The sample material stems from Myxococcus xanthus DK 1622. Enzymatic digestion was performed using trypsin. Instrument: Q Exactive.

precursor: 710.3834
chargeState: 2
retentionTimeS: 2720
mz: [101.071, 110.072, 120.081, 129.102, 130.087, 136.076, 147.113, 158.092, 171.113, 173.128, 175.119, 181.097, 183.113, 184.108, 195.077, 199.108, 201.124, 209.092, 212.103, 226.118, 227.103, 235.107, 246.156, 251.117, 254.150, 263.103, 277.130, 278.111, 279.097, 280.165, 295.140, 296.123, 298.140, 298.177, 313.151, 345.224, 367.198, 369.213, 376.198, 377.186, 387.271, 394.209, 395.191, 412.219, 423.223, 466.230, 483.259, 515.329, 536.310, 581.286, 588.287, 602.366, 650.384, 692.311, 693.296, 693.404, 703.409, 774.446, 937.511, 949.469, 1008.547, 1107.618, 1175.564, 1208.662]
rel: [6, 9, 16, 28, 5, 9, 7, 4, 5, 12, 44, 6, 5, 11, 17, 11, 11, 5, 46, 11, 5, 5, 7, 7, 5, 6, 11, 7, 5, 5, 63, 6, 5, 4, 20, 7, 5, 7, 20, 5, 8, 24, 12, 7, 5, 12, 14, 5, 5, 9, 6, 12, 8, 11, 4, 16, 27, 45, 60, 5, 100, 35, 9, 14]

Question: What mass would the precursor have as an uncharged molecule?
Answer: From (m/z − 1.00728) × 2 we get 1418.752 Da.

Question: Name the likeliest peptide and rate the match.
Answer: NPTVAYATSAVAVR - 0.99

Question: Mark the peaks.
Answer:
m/z 136.08: Imm-Y
m/z 158.09: y1-NH3
m/z 171.11: VA internal
m/z 173.13: TV-CO internal
m/z 175.12: y1
m/z 181.10: PT-H2O internal
m/z 183.11: TV-H2O internal
m/z 184.11: a2
m/z 195.08: b2-NH3
m/z 199.11: PT internal
m/z 201.12: TV internal
m/z 212.10: b2
m/z 235.11: AY internal
m/z 280.17: PTV-H2O internal
m/z 295.14: b3-H2O
m/z 296.12: b3-NH3
m/z 298.18: PTV internal
m/z 313.15: b3
m/z 345.22: y3
m/z 369.21: PTVA internal
m/z 394.21: b4-H2O
m/z 395.19: b4-NH3
m/z 412.22: b4
m/z 466.23: b5-NH3
m/z 483.26: b5
m/z 515.33: y5
m/z 602.37: y6
m/z 703.41: y7
m/z 774.45: y8
m/z 937.51: y9
m/z 1008.55: y10
m/z 1107.62: y11
m/z 1208.66: y12